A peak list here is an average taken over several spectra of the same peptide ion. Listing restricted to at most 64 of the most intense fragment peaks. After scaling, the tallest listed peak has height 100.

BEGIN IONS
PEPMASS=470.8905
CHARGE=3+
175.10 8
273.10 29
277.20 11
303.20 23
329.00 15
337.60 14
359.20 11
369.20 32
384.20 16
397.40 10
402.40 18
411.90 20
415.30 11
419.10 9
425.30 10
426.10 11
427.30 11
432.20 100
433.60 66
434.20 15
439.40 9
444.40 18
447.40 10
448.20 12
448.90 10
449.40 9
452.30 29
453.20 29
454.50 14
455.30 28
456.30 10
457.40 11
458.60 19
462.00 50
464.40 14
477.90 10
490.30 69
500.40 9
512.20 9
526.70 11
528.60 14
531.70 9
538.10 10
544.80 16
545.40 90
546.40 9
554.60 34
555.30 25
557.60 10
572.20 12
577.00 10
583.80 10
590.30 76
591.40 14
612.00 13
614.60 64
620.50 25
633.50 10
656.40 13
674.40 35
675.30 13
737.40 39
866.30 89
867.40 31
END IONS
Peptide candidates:
- M(ox)EAEIFELEQR (0.99)
Modified residues: oxidation on M1 | Calculated mass: 1409.6497 Da | Intensity explained: 50% | Cleavages seen: 7 of 10 | Protein: ATP synthase subunit 4, mitochondrial (atp4, O94373) | Organism: Schizosaccharomyces pombe | Order not fixed by the main ion series: M1-E2, A3-I5
Annotation: 175.10 = y1; 277.20 = b2; 303.20 = y2; 369.20 = b6^2+; 432.20 = y3; 433.60 = b7^2+; 490.30 = b8^2+; 545.40 = y4; 546.40 = y4 M+1; 554.60 = b9^2+; 590.30 = b5; 591.40 = b5 M+1; 674.40 = y5; 675.30 = y5 M+1; 737.40 = b6; 866.30 = b7; 867.40 = b7 M+1

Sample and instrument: Sample origin: Schizosaccharomyces pombe. Fragmentation by CID. Fragment masses are of low resolution, good to about 0.5 m/z.